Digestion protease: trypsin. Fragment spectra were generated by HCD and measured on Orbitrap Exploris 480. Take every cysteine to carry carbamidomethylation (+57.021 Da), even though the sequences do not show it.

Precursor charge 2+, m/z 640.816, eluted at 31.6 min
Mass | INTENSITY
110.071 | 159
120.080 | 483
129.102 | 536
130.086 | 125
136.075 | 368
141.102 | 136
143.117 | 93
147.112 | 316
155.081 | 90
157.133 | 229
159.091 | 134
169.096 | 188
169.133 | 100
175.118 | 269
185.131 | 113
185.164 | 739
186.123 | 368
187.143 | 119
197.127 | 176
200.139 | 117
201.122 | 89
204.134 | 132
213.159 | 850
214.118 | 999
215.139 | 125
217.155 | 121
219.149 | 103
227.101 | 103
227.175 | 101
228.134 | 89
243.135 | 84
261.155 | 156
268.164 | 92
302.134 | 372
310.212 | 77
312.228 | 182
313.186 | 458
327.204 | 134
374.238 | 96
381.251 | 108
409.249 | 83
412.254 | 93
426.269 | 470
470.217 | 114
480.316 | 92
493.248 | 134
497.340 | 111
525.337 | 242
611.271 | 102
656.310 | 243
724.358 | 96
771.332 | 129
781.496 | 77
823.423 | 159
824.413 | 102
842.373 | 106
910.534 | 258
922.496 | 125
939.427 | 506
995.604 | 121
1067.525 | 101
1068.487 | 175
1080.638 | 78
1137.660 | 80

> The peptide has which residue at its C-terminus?
Arginine, written R.

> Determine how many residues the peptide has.
Length: 12 residues.

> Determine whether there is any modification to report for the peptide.
Nope.

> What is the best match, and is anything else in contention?
VLEPADYGFGGR
Confidence: confident

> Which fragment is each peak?
immonium F = 120.080 | immonium Y = 136.075 | y1 = 175.118 | a2 = 185.164 | b2 = 213.159 | y9^2 = 470.217 | y5 = 493.248 | y6 = 656.310 | y7 = 771.332 | y8 = 842.373 | y9 = 939.427

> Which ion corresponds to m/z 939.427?
The m/z 939.427 peak is y9, meaning the last 9 residues (PADYGFGGR), charge 1+.